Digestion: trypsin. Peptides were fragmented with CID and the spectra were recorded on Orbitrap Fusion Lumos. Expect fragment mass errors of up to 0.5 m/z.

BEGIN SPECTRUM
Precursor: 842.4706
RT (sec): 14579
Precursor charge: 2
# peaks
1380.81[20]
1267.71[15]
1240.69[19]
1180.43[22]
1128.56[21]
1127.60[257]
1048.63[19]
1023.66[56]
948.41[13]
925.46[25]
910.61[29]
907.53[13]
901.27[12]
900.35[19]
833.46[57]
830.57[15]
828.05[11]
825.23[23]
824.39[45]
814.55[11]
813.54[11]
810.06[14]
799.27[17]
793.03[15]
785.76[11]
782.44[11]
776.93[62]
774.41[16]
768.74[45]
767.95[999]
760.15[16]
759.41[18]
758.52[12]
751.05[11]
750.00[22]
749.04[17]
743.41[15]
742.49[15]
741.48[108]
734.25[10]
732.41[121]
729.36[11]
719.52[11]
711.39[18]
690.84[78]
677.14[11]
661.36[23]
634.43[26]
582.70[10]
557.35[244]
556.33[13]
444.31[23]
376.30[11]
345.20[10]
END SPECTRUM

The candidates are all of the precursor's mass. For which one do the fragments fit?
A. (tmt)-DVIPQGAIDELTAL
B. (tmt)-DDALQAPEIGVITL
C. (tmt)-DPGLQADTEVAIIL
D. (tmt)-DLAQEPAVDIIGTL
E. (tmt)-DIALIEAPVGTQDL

A, peptide (tmt)-DVIPQGAIDELTAL.

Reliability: 0.99
Explained peaks: y(6) = 661.36, y(11) = 1127.60, b(2) = 444.31, b(3) = 557.35, b(7) = 910.61, b(8) = 1023.66, b(10) = 1267.71, b(11) = 1380.81, precursor-H2O++ = 833.46, y(11) 13C = 1128.56